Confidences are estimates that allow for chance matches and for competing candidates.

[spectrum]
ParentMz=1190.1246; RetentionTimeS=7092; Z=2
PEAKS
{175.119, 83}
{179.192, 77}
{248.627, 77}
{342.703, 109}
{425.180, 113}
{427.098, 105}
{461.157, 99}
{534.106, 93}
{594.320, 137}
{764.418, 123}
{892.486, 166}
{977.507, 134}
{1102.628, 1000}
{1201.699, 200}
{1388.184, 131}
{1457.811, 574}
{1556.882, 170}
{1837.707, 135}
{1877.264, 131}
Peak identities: y5 = 594.32 | y7 = 764.42 | y9 = 892.49 | y11 = 1102.63 | y12 = 1201.70 | y15 = 1457.81 | y16 = 1556.88 | b3 = 425.18
First choice: NFYGGNGIVGAQVPLGAGIAFTQK - 0.90
Mods: none | Molecular formula: C109H167N29O31 | Monoisotopic mass: 2378.2383 Da | Mass error: -1.5 ppm | Matched intensity: 68% | Taxon: Mytilus edulis

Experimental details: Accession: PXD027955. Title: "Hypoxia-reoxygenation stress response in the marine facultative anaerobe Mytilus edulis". Organism: Mytilus edulis. Conditions of this sample: material: digestive gland mitochondria; extract: phosphoprotein enrichment; treatment: normoxic control. Digestion: trypsin. The measurements were made on Q Exactive.